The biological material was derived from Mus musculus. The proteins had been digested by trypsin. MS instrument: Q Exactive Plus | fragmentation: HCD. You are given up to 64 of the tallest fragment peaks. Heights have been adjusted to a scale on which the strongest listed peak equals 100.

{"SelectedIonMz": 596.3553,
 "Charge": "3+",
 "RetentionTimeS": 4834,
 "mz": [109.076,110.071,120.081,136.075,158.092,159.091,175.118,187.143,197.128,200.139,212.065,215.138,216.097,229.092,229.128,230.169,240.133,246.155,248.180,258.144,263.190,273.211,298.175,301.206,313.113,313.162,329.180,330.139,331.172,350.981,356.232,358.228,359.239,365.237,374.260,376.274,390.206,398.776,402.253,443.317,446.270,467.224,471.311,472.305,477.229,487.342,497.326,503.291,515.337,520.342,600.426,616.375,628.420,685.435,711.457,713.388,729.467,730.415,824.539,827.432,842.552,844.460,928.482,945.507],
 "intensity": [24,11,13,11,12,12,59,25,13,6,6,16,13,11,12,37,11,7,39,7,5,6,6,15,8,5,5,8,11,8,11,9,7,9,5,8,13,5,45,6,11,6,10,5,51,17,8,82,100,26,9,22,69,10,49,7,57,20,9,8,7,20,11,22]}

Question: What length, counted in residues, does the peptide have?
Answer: Residues: 15.

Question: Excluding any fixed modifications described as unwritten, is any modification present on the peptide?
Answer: Modified: yes (a TMT 6/10/11-plex tag on the N-terminus).

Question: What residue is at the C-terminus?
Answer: Arginine (R)

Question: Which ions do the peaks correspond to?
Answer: y1-NH3 = 158.092 | y1 = 175.118 | internal TL-CO = 187.143 | internal TL-H2O = 197.128 | internal TL = 215.138 | internal TN = 216.097 | internal NN = 229.092 | y2-NH3 = 229.128 | cleaved tag = 230.169 | internal IGS-H2O = 240.133 | y2 = 246.155 | internal IGS = 258.144 | a1 = 273.211 | b1 = 301.206 | internal ITN = 329.180 | internal TNN = 330.139 | y3 = 359.239 | a2 = 374.260 | b2 = 402.253 | y4 = 446.270 | a3 = 487.342 | b3-H2O = 497.326 | y5 = 503.291 | b3 = 515.337 | a4 = 600.426 | y6 = 616.375 | b4 = 628.420 | b5-H2O = 711.457 | y7-NH3 = 713.388 | b5 = 729.467 | y7 = 730.415 | b6-H2O = 824.539 | y8-NH3 = 827.432 | b6 = 842.552 | y8 = 844.460 | y9-NH3 = 928.482 | y9 = 945.507

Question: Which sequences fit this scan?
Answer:
* (+229.16)-ATLITITNNIGSIAR: 0.99